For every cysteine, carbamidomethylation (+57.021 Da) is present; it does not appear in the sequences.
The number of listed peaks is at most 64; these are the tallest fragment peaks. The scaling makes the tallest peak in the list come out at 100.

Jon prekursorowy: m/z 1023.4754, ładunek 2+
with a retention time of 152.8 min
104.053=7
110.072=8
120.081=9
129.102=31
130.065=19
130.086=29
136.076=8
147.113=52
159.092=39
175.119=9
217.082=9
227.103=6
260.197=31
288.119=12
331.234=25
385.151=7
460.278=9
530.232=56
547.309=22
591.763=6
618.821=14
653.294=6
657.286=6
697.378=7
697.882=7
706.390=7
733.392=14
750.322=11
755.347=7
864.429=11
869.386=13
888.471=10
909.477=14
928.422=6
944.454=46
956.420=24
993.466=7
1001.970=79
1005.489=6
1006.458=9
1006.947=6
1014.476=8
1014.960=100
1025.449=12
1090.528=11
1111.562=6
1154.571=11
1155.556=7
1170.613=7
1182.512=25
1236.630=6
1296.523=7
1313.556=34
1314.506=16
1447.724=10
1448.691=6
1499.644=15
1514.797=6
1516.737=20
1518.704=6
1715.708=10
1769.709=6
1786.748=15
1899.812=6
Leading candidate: (carb)-DNTRPGANSPEMWSEAIK (confident)
Calculated monoisotopic mass: 2044.9273 Da
Error: +4.4 ppm
Explained intensity: 67%
Source protein: ATP-dependent RNA helicase DDX1 (DDX1, Q92499)
Order not shown by the fragments: N2-R4, P5-A7
Identified fragments: Imm-M 104.053; y1-18 129.102; y1-17 130.086; y1 147.113; Imm-W 159.092; int. SE 217.082; int. PE 227.103; y2 260.197; int. SEA 288.119; y3 331.234; y4 460.278; b4 530.232; y5 547.309; b11^2 591.763; b12^2 657.286; y6 733.392; b13^2 750.322; b7 755.347; y7 864.429; b8 869.386; a9 928.422; y17^2 944.454; b9 956.420; y8 993.466; precursor-18^2 1014.476; precursor-17^2 1014.960; y9 1090.528; b11 1182.512; b12-17 1296.523; b12 1313.556; b13 1499.644; b15 1715.708; b16-17 1769.709; b16 1786.748

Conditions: The sample derives from Homo sapiens. Protease for the digest: trypsin. How were the ions fragmented? By HCD.